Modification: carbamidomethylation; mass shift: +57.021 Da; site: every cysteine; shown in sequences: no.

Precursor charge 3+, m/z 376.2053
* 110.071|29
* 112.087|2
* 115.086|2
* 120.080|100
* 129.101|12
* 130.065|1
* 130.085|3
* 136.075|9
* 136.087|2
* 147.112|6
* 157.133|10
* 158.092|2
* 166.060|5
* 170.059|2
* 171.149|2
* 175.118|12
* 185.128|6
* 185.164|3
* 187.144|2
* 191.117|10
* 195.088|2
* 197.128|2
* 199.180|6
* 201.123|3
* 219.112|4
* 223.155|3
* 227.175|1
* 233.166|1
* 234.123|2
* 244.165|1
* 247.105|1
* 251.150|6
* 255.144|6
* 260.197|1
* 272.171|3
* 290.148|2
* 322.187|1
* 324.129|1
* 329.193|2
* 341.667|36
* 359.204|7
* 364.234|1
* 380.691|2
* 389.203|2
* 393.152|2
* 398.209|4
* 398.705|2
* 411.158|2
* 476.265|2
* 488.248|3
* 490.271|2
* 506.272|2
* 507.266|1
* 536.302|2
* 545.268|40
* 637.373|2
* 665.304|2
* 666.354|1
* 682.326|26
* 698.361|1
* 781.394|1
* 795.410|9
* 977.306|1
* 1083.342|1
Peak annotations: 110.071 -> immonium H, 112.087 -> immonium R-NH3, 120.080 -> immonium F, 157.133 -> int AI-CO, 158.092 -> y1-NH3, 175.118 -> y1, 185.128 -> int AI, 191.117 -> a2, 195.088 -> int HG, 199.180 -> int II-CO, 219.112 -> b2, 223.155 -> int IH-CO, 227.175 -> int II, 251.150 -> int IH, 255.144 -> y2-NH3, 272.171 -> y2, 324.129 -> int HGE, 341.667 -> y6++, 359.204 -> y3, 364.234 -> int IIH, 389.203 -> y7-H2O++, 398.209 -> y7++, 488.248 -> y4, 490.271 -> y9++, 545.268 -> y5, 665.304 -> y6-NH3, 682.326 -> y6, 795.410 -> y7
Possible identities:
1. FAIIHGESPR (99%)
Mods: none
Chemical formula: C51H79N15O14
Matched intensity: 79%
Cleavages seen: 9 of 9
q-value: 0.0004
Precursor neutral mass: 1125.594 Da
Stretches of unproven order: none

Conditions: Proteolytic enzyme: trypsin. Which instrument? Orbitrap Fusion Lumos.